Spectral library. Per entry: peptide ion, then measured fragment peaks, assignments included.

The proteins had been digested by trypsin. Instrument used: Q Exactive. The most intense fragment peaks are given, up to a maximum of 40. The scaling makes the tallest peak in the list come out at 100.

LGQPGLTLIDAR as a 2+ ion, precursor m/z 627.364
101.071 <92> (Imm-Q)
110.071 <12>
120.081 <25>
129.102 <16>
136.075 <10>
143.118 <15> (a2)
147.113 <7>
155.081 <18> (int(PG))
159.092 <7>
166.061 <7>
171.113 <24> (b2)
175.119 <14> (y1)
183.113 <7>
186.087 <8> (int(GQ))
188.139 <21>
201.123 <15>
213.160 <6>
215.139 <18> (int(LT))
243.133 <10>
246.156 <84> (y2)
261.157 <8>
268.108 <7>
268.165 <12> (int(PGL))
271.175 <9> (a3)
285.134 <18>
299.171 <18> (b3)
351.202 <10>
361.182 <9> (y3)
470.262 <7>
474.265 <11> (y4)
478.282 <18> (y9++)
533.306 <8> (y10-H2O++)
587.354 <15> (y5)
604.317 <6>
688.398 <27> (y6)
699.341 <6>
801.475 <7> (y7)
858.503 <23> (y8)
955.556 <100> (y9)
970.588 <11>
Estimated probability: 0.99

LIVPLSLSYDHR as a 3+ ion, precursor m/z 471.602
101.071 <6>
110.072 <9> (Imm-H)
120.081 <8>
136.076 <6> (Imm-Y)
143.118 <5>
159.092 <17>
169.133 <10> (int(VP-CO))
173.128 <9> (int(LS-CO))
175.119 <23> (y1)
183.149 <62> (int(PL-CO))
185.165 <8>
187.144 <60>
197.128 <10> (int(VP))
199.180 <100> (a2)
200.140 <9>
201.123 <7> (int(LS))
211.144 <25> (int(PL))
215.139 <7>
227.175 <53> (b2)
228.134 <4>
272.175 <8>
280.165 <11> (int(PLS-H2O))
294.168 <4> (y2-H2O)
298.176 <16> (int(PLS))
312.177 <83> (y2)
356.212 <5>
363.188 <5> (y9+++)
429.281 <9>
542.365 <12>
544.280 <13> (y9++)
590.268 <7> (y4)
642.428 <8>
677.300 <24> (y5)
711.417 <6>
728.445 <27>
790.383 <10> (y6)
860.389 <5> (y7-NH3)
877.416 <40> (y7)
990.502 <17> (y8)
1087.553 <5> (y9)
Estimated probability: 0.99